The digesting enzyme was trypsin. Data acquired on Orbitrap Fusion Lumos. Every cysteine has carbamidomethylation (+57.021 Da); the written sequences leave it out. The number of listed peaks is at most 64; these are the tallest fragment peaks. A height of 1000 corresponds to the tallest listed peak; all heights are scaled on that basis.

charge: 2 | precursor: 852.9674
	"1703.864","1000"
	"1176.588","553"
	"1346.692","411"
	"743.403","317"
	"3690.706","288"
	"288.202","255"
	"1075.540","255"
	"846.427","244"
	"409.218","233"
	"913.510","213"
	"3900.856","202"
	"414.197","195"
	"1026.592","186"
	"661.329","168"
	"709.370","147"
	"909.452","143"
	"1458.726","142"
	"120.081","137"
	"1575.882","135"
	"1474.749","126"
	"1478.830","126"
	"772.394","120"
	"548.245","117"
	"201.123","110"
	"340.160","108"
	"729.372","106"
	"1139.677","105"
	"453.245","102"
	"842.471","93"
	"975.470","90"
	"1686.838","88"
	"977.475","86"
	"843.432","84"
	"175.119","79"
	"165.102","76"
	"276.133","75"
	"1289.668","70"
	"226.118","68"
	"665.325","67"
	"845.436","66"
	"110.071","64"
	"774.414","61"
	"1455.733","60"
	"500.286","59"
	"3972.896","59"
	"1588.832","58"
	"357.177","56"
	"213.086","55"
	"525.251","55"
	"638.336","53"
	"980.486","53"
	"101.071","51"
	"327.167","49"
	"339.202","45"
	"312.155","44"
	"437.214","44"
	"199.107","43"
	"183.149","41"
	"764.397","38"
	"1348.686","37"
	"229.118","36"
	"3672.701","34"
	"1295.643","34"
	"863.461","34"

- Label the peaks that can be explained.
  Q immonium (101.071), y1 (175.119), a2 (199.107), internal AVPA (339.202), internal PGGQ (340.160), internal PPGGQ (437.214), internal PGGQL (453.245), b6-H2O (548.245), b7-H2O (661.329), y7 (743.403), b8-H2O (774.414), y8 (842.471), b9-NH3 (846.427), b9 (863.461), y9 (913.510), y10 (1026.592), y11 (1139.677), y15 (1478.830), y16 (1575.882)

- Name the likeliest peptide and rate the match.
  EPPGGQLLAVPAVSVDR
Confidence: confident, 99%